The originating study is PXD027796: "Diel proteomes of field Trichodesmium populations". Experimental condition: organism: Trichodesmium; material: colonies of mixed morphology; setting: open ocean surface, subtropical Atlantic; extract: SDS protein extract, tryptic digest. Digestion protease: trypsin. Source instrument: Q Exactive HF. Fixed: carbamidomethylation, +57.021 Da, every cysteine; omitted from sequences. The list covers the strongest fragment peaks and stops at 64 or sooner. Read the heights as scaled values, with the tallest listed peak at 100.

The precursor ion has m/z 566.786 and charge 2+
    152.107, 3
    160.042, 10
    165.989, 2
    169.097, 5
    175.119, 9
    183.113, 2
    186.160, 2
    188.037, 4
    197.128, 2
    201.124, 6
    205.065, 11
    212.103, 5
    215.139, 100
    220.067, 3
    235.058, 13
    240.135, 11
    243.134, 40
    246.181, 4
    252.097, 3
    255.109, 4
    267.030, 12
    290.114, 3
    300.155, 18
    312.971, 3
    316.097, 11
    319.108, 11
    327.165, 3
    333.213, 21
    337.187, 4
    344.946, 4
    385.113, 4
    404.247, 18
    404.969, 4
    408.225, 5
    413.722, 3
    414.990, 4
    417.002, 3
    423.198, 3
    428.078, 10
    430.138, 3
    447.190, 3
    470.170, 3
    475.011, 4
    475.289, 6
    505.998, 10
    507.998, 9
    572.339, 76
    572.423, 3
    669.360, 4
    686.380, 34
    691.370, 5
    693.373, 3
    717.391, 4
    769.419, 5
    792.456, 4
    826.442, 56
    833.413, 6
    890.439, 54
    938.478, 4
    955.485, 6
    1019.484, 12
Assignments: 246.18 -> y2 | 333.21 -> y3 | 404.25 -> y4 | 475.29 -> y5 | 572.34 -> y6 | 686.38 -> y7 | 833.41 -> y8 | 890.44 -> y9 | 1019.48 -> y10 | 243.13 -> b2 | 300.16 -> b3 | 447.19 -> b4 | 669.36 -> y7-NH3 | 769.42 -> y8-CH4SO | 826.44 -> y9-CH4SO | 955.49 -> y10-CH4SO | 215.14 -> a2 | 169.10 -> internal-PA | 205.07 -> internal-GM[Oxidation] | 212.10 -> internal-NP | 240.14 -> internal-PAA | 319.11 -> internal-GM[Oxidation]N | 327.17 -> internal-PAAS
Interpretation: LEGM[Oxidation]NPAASVK [0.99]
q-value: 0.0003
Precursor neutral mass: 1131.557 Da
Stretches of unproven order: V10-K11